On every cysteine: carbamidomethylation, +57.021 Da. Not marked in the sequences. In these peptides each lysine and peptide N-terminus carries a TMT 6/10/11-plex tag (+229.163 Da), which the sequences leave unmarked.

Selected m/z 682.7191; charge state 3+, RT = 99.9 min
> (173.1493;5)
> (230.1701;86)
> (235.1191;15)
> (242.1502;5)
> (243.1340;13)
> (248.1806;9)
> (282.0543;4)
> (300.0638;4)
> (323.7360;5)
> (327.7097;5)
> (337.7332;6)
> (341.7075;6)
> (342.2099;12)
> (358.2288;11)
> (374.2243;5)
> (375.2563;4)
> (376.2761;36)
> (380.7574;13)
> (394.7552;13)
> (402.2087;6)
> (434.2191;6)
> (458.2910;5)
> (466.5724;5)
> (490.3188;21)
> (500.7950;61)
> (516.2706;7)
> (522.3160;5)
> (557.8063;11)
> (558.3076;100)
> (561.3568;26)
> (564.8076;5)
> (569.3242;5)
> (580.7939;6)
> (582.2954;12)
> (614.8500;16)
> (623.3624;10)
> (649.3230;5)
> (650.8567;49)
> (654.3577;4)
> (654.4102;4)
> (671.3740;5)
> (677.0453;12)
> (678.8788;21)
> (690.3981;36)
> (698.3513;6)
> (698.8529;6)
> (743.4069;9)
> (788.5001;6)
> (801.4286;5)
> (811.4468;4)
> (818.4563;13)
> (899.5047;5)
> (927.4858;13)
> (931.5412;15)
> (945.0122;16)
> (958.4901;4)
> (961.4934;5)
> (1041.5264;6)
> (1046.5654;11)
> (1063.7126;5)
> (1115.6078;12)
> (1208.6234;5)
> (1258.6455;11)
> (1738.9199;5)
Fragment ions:
376.2761: y1 +K
490.3188: y2 +N
561.3568: y3 +A
690.3981: y4 +E
818.4563: y5 +Q
931.5412: y6 +L
1046.5654: y7 +D
1258.6455: y9 +PD
337.7332: b2++ +SK
788.5001: b3 +N
394.7552: b3++
500.7950: b5++ +PD
1115.6078: b6 +D
558.3076: b6++
614.8500: b7++ +L
678.8788: b8++ +Q
743.4069: b9++ +E
801.4286: y5-NH3
677.0453: prec-NH3+++
242.1502: internal-LQ
230.1701: whole tag
Proposed sequence: SKNPDDLQEANK 99%
Modified residues: only the fixed ones | Theoretical neutral mass: 2045.1362 Da | Error: -0.3 ppm | Explained intensity: 60% | Bonds covered: 9 of 11 | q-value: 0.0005 | Source protein: ADP-ribosylation factor-binding protein GGA3 (GGA3, Q9NZ52) | Organism: Homo sapiens | Residues whose order the peaks leave open: S1-K2, P4-D5

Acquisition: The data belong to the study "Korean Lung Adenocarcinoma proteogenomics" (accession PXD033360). Derived from Homo sapiens. Experimental condition: material: lung tissue; clinical group: never-smoker lung adenocarcinoma without EGFR or ALK alteration; extract: tryptic peptides, high-pH reversed-phase fraction, global proteome; fraction: 12. The peptides come from proteins digested with trypsin. Fragment spectra were generated by HCD and measured on Q Exactive.